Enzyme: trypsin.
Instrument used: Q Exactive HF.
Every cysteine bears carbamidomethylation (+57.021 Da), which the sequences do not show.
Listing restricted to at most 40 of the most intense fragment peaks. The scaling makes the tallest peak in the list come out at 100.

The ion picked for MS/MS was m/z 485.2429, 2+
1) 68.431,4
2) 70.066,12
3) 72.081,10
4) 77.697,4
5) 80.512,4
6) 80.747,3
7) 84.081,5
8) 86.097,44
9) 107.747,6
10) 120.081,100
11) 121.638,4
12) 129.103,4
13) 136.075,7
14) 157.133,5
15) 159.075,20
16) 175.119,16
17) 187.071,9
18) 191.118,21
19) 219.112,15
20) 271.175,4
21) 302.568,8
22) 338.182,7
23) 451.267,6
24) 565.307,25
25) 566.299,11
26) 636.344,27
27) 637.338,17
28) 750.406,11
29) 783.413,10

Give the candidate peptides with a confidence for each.
DAFANYIR
Estimated probability: 0.99

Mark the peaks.
y1 175.119; y3 451.267; y4 565.307; y5 636.344; y6 783.413; b2 187.071; y2-NH3 271.175; a2 159.075; internal AF-CO 191.118; internal AF 219.112; immonium L/I 86.097; immonium F 120.081; immonium Y 136.075

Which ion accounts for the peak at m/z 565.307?
That peak, m/z 565.307, is y4: the last 4 residues (NYIR), charge 1+.

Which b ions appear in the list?
b2.

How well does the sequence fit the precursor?
Since the calculated m/z is 485.2431, the error works out to -0.3 ppm.

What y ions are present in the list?
y1, y3, y4, y5 and y6.